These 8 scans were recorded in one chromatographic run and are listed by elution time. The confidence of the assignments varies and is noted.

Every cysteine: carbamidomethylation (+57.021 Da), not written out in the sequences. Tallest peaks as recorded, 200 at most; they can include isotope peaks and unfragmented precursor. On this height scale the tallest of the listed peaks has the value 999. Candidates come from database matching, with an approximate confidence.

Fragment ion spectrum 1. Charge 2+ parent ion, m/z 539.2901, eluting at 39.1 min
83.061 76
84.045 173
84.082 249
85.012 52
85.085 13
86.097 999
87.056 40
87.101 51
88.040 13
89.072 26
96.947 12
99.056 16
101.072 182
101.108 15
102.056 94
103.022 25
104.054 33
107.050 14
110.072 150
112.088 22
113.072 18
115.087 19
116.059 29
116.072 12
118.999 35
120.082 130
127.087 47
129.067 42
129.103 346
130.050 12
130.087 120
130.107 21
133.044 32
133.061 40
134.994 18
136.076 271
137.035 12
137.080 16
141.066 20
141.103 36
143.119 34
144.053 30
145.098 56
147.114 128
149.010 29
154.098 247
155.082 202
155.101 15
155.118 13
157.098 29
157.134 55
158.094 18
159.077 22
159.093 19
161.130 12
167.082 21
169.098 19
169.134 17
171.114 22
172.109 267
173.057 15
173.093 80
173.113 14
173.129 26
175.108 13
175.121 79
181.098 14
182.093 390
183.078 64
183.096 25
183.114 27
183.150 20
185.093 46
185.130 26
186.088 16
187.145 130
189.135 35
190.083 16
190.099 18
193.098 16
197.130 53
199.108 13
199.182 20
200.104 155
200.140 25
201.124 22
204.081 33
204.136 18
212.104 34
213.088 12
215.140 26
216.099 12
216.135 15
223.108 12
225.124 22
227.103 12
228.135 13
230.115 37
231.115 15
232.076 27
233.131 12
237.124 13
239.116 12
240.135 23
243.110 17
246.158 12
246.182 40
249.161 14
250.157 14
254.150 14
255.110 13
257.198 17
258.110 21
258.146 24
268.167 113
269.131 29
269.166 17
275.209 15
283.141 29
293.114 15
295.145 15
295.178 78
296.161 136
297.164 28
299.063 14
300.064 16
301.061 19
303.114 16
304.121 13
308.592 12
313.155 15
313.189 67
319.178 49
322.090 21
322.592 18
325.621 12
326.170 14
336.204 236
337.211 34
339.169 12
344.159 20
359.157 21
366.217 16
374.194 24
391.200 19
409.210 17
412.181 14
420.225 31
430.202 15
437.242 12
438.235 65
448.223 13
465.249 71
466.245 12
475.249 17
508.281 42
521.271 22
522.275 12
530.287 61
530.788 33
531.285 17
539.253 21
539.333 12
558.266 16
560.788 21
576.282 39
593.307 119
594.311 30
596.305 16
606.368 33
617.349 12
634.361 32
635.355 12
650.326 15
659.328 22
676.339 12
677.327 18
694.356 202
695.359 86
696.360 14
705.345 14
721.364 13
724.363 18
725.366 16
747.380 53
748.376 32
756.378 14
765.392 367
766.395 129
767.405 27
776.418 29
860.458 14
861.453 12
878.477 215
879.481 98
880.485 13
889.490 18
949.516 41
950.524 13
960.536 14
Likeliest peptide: QAIATQEFR[Methyl]
ID confidence: high, 90%
Bond coverage: 8 of 8
Fragment annotation:
mz,ion
84.045,E-H2O immonium
86.097,L/I immonium
87.101,L/I immonium isotope
101.072,a1
102.056,E immonium
120.082,F immonium
145.098,internal-AT-CO
155.082,internal-AT-H2O
157.134,internal-AI-CO
172.109,a2
173.093,internal-AT
173.113,a2 isotope
182.093,b2-H2O
183.078,b2-NH3
183.096,b2-H2O isotope
185.130,internal-AI
189.135,y1
200.104,b2
212.104,internal-TQ-H2O
230.115,internal-TQ
258.110,internal-QE
295.178,b3-H2O
296.161,b3-NH3
297.164,b3-NH3 isotope
313.189,b3
319.178,y2-NH3
336.204,y2
337.211,y2 isotope
339.169,y5-NH3++
359.157,internal-TQE
366.217,b4-H2O
374.194,y6-H2O++
448.223,y3-NH3
465.249,y3
530.287,p-H2O++
530.788,p-H2O++ isotope
531.285,p-H2O++ 2nd isotope
576.282,y4-NH3
593.307,y4
594.311,y4 isotope
596.305,b6-NH3
676.339,y5-H2O
677.327,y5-NH3
694.356,y5
695.359,y5 isotope
696.360,y5 2nd isotope
724.363,b7-H2O
725.366,b7-H2O isotope
747.380,y6-H2O
765.392,y6
766.395,y6 isotope
767.405,y6 2nd isotope
878.477,y7
879.481,y7 isotope
880.485,y7 2nd isotope
949.516,y8
950.524,y8 isotope

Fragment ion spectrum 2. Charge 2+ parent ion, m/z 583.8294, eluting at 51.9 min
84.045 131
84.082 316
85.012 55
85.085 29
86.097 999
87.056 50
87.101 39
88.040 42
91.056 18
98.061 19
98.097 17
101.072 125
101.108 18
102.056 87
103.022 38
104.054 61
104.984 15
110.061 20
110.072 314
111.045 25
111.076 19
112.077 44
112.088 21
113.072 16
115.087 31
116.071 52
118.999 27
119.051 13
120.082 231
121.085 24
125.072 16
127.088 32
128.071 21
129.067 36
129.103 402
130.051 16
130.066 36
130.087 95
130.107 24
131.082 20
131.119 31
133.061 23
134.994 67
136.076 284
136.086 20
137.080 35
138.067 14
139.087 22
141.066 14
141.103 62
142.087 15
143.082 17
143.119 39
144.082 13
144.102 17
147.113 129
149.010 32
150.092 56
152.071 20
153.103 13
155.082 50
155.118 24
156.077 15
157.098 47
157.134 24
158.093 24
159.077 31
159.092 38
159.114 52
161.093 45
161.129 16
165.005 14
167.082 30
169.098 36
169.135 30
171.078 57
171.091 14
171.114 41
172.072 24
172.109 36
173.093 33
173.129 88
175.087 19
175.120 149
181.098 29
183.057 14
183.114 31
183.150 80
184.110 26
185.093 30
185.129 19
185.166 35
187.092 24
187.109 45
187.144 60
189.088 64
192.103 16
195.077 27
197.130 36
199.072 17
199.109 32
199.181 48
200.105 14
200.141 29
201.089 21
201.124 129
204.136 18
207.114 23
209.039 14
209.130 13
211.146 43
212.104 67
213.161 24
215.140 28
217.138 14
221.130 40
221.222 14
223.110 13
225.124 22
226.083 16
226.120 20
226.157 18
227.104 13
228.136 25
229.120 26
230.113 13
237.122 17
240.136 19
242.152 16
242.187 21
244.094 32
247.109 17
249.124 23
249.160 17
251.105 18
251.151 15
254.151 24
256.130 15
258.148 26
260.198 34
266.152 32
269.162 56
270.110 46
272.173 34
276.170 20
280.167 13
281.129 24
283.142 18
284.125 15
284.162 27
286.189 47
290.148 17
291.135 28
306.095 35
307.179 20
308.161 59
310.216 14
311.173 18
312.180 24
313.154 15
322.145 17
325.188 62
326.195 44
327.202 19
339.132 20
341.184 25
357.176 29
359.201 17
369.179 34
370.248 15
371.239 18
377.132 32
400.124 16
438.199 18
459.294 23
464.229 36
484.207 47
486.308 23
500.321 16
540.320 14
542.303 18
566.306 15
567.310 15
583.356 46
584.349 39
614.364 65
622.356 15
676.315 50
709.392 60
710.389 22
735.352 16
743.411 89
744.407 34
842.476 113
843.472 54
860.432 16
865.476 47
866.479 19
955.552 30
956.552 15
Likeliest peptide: NPLVEQSLPR[Methyl]
ID confidence: very low, 30%
Fragment annotation:
mz,ion
84.045,E-H2O immonium
86.097,L/I immonium
87.056,a1
87.101,L/I immonium isotope
101.072,Q immonium
102.056,E immonium
172.109,y1-NH3
184.110,a2
195.077,b2-NH3
212.104,b2
269.162,y2-NH3
286.189,y2
307.179,b3-H2O
308.161,b3-NH3
310.216,internal-PLV
325.188,b3
357.176,internal-VEQ
486.308,y4
614.364,y5
743.411,y6
842.476,y7
843.472,y7 isotope
955.552,y8
956.552,y8 isotope

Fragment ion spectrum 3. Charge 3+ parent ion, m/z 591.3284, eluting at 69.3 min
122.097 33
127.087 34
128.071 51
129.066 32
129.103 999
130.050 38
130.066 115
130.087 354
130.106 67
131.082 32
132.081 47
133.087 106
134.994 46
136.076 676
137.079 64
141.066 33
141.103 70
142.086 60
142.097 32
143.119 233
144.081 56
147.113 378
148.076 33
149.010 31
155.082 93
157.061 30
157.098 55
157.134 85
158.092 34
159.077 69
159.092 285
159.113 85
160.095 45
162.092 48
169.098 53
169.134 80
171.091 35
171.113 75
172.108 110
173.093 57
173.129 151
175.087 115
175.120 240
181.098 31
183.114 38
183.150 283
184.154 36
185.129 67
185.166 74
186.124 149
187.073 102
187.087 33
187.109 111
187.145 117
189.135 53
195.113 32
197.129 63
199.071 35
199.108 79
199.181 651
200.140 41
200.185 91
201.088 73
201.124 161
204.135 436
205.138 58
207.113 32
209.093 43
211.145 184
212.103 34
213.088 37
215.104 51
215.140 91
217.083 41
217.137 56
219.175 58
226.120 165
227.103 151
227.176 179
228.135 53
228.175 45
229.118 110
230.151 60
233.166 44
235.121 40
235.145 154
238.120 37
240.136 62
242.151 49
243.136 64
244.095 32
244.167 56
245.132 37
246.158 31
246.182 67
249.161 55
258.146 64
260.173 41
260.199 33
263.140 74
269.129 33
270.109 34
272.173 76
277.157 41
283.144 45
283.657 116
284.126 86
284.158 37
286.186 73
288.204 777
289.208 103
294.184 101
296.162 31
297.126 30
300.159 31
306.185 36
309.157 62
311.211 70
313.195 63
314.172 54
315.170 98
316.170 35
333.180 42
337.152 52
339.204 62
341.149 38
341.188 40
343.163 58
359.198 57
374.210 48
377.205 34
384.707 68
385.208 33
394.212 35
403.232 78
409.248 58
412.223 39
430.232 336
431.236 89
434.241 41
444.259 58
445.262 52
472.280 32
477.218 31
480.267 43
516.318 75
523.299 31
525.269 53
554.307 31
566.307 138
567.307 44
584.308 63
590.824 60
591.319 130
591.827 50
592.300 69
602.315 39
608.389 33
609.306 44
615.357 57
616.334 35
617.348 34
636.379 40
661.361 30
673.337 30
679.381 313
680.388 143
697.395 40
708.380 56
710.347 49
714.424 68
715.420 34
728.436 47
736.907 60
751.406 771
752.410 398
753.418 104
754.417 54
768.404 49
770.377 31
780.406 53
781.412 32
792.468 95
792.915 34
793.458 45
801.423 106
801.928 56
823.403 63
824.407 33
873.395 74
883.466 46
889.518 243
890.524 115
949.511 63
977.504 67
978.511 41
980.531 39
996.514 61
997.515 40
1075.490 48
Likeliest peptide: TKEPGAIGEPLYLDVR[Methyl]
ID confidence: high, 85%
Bond coverage: 11 of 15
Fragment annotation:
mz,ion
136.076,Y immonium
137.079,Y immonium isotope
172.108,y1-NH3
189.135,y1
230.151,b2
288.204,y2
289.208,y2 isotope
341.188,b3-H2O
359.198,b3
403.232,y3
516.318,y4
584.308,b6
679.381,y5
680.388,y5 isotope
697.395,b7
792.468,y6
889.518,y7
890.524,y7 isotope

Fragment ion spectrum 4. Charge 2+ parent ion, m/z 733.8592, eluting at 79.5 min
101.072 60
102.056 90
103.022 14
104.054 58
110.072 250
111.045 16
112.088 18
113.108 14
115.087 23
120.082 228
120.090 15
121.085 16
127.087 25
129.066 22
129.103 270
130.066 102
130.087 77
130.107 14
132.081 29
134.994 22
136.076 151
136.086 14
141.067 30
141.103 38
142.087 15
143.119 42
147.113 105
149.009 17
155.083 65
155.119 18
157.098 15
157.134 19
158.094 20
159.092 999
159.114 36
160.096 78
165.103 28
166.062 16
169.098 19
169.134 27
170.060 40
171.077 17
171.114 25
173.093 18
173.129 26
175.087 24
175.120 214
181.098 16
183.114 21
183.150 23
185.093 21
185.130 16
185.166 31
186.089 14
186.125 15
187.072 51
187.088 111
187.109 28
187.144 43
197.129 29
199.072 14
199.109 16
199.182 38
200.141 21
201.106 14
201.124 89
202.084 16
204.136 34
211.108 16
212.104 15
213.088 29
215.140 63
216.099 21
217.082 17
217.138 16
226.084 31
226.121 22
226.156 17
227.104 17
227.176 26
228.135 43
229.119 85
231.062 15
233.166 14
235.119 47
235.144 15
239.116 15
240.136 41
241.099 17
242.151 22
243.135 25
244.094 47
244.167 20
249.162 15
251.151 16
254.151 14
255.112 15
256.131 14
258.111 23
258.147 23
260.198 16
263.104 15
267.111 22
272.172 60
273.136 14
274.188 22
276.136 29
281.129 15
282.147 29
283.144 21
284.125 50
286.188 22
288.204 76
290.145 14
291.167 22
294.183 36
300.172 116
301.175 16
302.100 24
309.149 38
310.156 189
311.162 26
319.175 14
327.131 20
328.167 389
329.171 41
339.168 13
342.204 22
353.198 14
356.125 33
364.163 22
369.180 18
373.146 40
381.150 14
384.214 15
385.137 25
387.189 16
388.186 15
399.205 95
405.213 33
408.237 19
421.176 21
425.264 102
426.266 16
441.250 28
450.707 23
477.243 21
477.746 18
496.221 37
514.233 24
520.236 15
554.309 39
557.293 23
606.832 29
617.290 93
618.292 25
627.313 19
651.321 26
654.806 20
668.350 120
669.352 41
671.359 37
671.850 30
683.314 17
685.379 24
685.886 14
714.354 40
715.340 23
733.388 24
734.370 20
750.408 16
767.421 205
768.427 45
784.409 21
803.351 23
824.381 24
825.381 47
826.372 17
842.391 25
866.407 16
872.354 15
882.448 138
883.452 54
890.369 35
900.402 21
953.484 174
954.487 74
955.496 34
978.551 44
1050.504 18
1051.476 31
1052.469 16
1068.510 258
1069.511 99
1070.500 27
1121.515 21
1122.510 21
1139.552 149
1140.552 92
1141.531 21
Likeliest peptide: [Formyl]-LWADADVNEHLR
ID confidence: high, 85%
Bond coverage: 11 of 11
Fragment annotation:
mz,ion
102.056,E immonium
110.072,H immonium
112.088,R-NH3 immonium
142.087,b1
158.094,y1-NH3
159.092,W immonium
160.096,W immonium isotope
175.120,y1
187.072,internal-AD
216.099,internal-NE-CO
226.084,internal-NE-H2O
239.116,internal-EH-CO
244.094,internal-NE
251.151,internal-HL
258.111,internal-ADA
267.111,internal-EH
288.204,y2
300.172,a2
301.175,a2 isotope
302.100,internal-DAD
310.156,b2-H2O
311.162,b2-H2O isotope
328.167,b2
329.171,b2 isotope
384.214,y6++
399.205,b3
408.237,y3-NH3
425.264,y3
426.266,y3 isotope
477.243,y8++
477.746,y8++ isotope
496.221,b4-H2O
514.233,b4
554.309,y4
651.321,y5-NH3
654.806,y11-NH3++
668.350,y5
669.352,y5 isotope
767.421,y6
768.427,y6 isotope
882.448,y7
883.452,y7 isotope
953.484,y8
954.487,y8 isotope
955.496,y8 2nd isotope
1050.504,y9-H2O
1068.510,y9
1069.511,y9 isotope
1139.552,y10
1140.552,y10 isotope

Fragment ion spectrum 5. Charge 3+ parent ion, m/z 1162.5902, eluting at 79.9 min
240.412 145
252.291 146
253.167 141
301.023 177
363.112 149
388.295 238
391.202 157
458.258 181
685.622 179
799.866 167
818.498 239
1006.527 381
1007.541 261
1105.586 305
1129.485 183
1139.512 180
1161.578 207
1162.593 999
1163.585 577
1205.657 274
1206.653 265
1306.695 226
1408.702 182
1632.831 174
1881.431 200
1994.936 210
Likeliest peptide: AKAYLSGDTVVVSVVDDDQNTTSGQDTLTDKLK with an M+2 precursor
ID confidence: low, 60%
Fragment annotation:
mz,ion
253.167,b3-H2O
388.295,y3
458.258,y8-H2O++
818.498,y7
1006.527,b10
1105.586,b11
1205.657,y11
1206.653,y11 isotope
1306.695,y12
1632.831,y15-NH3
1994.936,y18

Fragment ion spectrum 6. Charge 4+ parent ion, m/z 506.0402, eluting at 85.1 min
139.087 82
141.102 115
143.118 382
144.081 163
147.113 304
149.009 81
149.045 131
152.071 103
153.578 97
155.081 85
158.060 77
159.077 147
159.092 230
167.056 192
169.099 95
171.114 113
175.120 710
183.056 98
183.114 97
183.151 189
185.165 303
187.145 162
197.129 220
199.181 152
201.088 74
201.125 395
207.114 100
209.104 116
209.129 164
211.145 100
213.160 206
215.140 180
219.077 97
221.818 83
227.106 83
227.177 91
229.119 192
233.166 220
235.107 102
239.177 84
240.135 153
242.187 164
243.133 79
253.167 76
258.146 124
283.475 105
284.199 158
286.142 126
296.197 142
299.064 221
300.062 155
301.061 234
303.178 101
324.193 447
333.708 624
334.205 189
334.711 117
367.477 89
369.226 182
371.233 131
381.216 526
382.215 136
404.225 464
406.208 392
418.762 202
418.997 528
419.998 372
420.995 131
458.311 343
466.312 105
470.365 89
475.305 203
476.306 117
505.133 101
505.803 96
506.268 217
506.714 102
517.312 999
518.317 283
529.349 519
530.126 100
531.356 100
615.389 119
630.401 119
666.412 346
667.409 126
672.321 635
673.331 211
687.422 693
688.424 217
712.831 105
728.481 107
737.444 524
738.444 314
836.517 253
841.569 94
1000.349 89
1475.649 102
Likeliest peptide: KLEADDLDGIIVAHAGLIR with an M+2 precursor
ID confidence: very high, 99%
Bond coverage: 10 of 18
Species: Kuenenia stuttgartiensis
Fragment annotation:
mz,ion
175.120,y1
242.187,b2
284.199,internal-GII
286.142,internal-LDG
333.708,y6++
369.226,y7++
371.233,b3
418.762,y8++
458.311,y4
475.305,y9++
529.349,y5
666.412,y6
672.321,b6
737.444,y7
738.444,y7 isotope
836.517,y8

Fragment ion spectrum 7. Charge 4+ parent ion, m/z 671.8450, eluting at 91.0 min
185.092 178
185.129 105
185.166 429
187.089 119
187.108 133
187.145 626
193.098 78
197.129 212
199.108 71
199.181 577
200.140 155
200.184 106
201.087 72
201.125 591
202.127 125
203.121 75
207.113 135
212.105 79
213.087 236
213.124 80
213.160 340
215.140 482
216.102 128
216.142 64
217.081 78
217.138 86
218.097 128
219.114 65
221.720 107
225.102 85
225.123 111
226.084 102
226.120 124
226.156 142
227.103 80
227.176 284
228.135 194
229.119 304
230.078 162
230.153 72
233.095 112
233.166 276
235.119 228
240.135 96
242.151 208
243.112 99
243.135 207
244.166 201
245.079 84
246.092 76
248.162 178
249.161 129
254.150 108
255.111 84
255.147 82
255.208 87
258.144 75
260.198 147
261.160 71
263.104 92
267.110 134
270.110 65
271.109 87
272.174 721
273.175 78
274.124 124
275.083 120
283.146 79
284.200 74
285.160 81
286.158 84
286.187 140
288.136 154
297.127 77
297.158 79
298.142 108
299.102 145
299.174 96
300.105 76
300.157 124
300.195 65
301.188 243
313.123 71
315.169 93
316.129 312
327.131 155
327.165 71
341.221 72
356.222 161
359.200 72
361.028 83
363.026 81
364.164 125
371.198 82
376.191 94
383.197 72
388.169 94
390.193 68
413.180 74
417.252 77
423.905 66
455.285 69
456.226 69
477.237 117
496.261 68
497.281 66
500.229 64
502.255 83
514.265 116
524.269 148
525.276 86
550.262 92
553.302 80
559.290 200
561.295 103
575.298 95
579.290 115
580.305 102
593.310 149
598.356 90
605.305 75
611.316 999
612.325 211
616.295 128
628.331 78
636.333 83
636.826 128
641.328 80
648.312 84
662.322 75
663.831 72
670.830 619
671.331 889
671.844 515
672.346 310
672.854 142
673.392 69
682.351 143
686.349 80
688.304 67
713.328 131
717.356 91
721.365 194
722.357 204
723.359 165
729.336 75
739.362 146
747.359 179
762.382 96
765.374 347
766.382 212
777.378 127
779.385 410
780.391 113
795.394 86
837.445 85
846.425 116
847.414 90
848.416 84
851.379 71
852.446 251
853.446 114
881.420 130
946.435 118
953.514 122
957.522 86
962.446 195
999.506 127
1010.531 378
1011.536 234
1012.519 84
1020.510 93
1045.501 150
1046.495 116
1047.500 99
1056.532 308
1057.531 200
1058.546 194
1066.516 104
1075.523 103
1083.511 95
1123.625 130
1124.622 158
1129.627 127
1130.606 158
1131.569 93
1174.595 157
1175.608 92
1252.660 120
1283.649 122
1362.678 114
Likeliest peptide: SINDSMKEGIAVWELGTLQPHETK with an M+1 precursor
ID confidence: very high, 99%
Bond coverage: 13 of 23
Fragment annotation:
mz,ion
201.125,b2
202.127,b2 isotope
230.153,y2-H2O
242.151,internal-GIA
248.162,y2
284.200,internal-IAV
297.158,b3-H2O
298.142,b3-NH3
300.157,internal-EGI
315.169,b3
341.221,internal-GIAV
359.200,y3-H2O
364.164,internal-PHE
496.261,y4-H2O
514.265,y4
553.302,y10-H2O++
593.310,y5-H2O
611.316,y5
612.325,y5 isotope
721.365,y6-H2O
722.357,y6-NH3
723.359,y6-NH3 isotope
846.425,b23+++
852.446,y7
853.446,y7 isotope
953.514,y8
962.446,b9
1010.531,y9
1011.536,y9 isotope
1075.523,b10
1123.625,y10
1124.622,y10 isotope
1252.660,y11

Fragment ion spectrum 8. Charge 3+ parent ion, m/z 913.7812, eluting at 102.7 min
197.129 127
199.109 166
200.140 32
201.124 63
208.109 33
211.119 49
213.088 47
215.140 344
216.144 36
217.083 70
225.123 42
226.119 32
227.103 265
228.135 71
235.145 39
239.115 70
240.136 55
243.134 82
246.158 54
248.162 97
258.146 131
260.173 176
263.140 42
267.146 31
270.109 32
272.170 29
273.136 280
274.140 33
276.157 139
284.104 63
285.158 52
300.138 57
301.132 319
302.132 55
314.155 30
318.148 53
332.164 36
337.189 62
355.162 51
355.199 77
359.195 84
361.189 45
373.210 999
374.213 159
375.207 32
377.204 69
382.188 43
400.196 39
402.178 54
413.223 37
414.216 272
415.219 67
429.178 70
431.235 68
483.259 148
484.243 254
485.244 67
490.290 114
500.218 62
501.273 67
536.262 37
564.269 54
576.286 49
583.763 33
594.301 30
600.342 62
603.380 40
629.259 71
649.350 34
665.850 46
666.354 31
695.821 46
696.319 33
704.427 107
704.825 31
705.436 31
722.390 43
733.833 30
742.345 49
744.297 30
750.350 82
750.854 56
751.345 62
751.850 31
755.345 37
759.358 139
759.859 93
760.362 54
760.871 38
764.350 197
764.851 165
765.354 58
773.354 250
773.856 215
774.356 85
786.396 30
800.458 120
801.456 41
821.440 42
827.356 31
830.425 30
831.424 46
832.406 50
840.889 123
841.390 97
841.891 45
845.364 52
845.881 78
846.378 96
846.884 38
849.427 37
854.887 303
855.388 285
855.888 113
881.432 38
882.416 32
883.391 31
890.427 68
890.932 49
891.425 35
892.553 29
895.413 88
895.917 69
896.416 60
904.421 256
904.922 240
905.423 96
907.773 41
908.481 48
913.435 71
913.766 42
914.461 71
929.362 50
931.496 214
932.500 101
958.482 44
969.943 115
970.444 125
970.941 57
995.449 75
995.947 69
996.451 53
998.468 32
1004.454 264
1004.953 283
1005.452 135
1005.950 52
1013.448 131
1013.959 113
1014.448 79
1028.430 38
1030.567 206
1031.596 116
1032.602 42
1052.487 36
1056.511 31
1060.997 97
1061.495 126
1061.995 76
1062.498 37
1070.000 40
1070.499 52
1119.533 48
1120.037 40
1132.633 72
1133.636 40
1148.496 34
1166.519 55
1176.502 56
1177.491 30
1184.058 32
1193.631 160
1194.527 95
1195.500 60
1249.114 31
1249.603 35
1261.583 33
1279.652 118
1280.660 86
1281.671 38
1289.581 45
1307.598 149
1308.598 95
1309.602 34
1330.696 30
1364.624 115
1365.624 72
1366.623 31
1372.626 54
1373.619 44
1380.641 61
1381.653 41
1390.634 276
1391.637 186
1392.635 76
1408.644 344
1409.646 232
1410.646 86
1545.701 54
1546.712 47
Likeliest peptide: ELSDDERWYLTHYVMSLVQPEK with an M+1 precursor
ID confidence: very high, 99%
Bond coverage: 13 of 21
Species: Kuenenia stuttgartiensis
Fragment annotation:
mz,ion
199.109,internal-PE-CO
200.140,internal-VQ-CO
201.124,internal-LS
211.119,internal-TH-CO
215.140,a2
216.144,a2 isotope
225.123,b2-H2O
226.119,internal-QP
227.103,internal-PE
228.135,internal-VQ
235.145,internal-YV-CO
239.115,internal-TH
243.134,b2
258.146,y2-H2O
263.140,internal-YV
273.136,internal-HY-CO
274.140,internal-HY-CO isotope
276.157,y2
300.138,internal-VMS-H2O
301.132,internal-HY
302.132,internal-HY isotope
314.155,internal-MSL-H2O
318.148,internal-VMS
332.164,internal-MSL
355.162,internal-QPE
355.199,y3-H2O
373.210,y3
374.213,y3 isotope
402.178,internal-THY
431.235,internal-VMSL
483.259,y4-H2O
484.243,y4-NH3
485.244,y4-NH3 isotope
501.273,y4
600.342,y5
665.850,y11++
666.354,y11++ isotope
695.821,b11-H2O++
696.319,b11-H2O++ isotope
704.825,b11++
764.350,b12-H2O++
764.851,b12-H2O++ isotope
765.354,b12-H2O++ 2nd isotope
773.354,b12++
773.856,b12++ isotope
774.356,b12++ 2nd isotope
800.458,y7
801.456,y7 isotope
827.356,b7-H2O
845.364,b7
845.881,b13-H2O++
846.378,b13-NH3++
846.884,b13-NH3++ isotope
854.887,b13++
855.388,b13++ isotope
855.888,b13++ 2nd isotope
895.413,b14-H2O++
895.917,b14-H2O++ isotope
896.416,b14-H2O++ 2nd isotope
904.421,b14++
904.922,b14++ isotope
905.423,b14++ 2nd isotope
907.773,p-NH3+++
931.496,y8
932.500,y8 isotope
969.943,b15++
970.444,b15++ isotope
970.941,b15++ 2nd isotope
1004.454,b16-H2O++
1004.953,b16-H2O++ isotope
1005.452,b16-H2O++ 2nd isotope
1005.950,b16-H2O++ 3rd isotope
1013.448,b16++
1030.567,y9
1060.997,b17-H2O++
1061.495,b17-H2O++ isotope
1061.995,b17-H2O++ 2nd isotope
1062.498,b17-H2O++ 3rd isotope
1070.000,b17++
1070.499,b17++ isotope
1119.533,b18++
1120.037,b18++ isotope
1176.502,b9-H2O
1177.491,b9-NH3
1193.631,y10
1289.581,b10-H2O
1307.598,b10
1308.598,b10 isotope
1309.602,b10 2nd isotope
1330.696,y11
1380.641,a11
1381.653,a11 isotope
1390.634,b11-H2O
1391.637,b11-H2O isotope
1392.635,b11-H2O 2nd isotope
1408.644,b11
1409.646,b11 isotope
1410.646,b11 2nd isotope
1545.701,b12
1546.712,b12 isotope

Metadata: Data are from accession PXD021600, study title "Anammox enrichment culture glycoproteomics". Organisms in this study: Candidatus Kuenenia stuttgartensis and Candidatus Brocadia sapporoensis. Sample conditions: material: enrichment culture biomass. Cleaved with trypsin. Instrument: Q Exactive (fragmentation by HCD).